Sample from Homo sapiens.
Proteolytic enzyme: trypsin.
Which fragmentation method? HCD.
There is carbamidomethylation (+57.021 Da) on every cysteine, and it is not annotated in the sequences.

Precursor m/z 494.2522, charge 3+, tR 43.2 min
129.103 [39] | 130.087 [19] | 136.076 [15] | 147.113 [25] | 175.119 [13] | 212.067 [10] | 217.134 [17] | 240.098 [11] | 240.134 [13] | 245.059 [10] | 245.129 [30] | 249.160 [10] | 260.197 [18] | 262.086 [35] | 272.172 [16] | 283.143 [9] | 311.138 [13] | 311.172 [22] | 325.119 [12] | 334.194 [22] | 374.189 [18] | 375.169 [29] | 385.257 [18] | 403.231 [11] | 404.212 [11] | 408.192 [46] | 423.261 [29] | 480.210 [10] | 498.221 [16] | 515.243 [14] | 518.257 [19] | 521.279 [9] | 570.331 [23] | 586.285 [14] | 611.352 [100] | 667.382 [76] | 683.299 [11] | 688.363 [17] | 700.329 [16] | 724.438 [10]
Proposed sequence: KQEQ(deam)ANNPFYIK (favoured); alternatively KQ(deam)EQANNPFYIK (outside chance)
The doubt is over which residue is modified.
From protein: AP-3 complex subunit delta-1 (AP3D1, O14617)
Protein's organism: Homo sapiens
Marked peaks (best match):
129.103 [39] = y1-H2O | 130.087 [19] = y1-NH3 | 136.076 [15] = immonium Y | 147.113 [25] = y1 | 175.119 [13] = unknown | 212.067 [10] = unknown | 217.134 [17] = unknown | 240.098 [11] = unknown | 240.134 [13] = b2-NH3 | 245.059 [10] = unknown | 245.129 [30] = unknown | 249.160 [10] = unknown | 260.197 [18] = y2 | 262.086 [35] = unknown | 272.172 [16] = unknown | 283.143 [9] = unknown | 311.138 [13] = unknown | 311.172 [22] = unknown | 325.119 [12] = unknown | 334.194 [22] = y5++ | 374.189 [18] = unknown | 375.169 [29] = unknown | 385.257 [18] = unknown | 403.231 [11] = unknown | 404.212 [11] = unknown | 408.192 [46] = int PFY | 423.261 [29] = y3 | 480.210 [10] = unknown | 498.221 [16] = b4-NH3 | 515.243 [14] = b4 | 518.257 [19] = unknown | 521.279 [9] = int PFYI | 570.331 [23] = y4 | 586.285 [14] = b5 | 611.352 [100] = unknown | 667.382 [76] = y5 | 683.299 [11] = b6-NH3 | 688.363 [17] = unknown | 700.329 [16] = b6 | 724.438 [10] = unknown
Further peaks fit a co-eluting peptide: M(ox)NLPEIPR (2+, m/z 493.26): 175.119 y1; 262.086 b2; 272.172 y2; 375.169 b3; 385.257 y3; 611.352 y5; 724.438 y6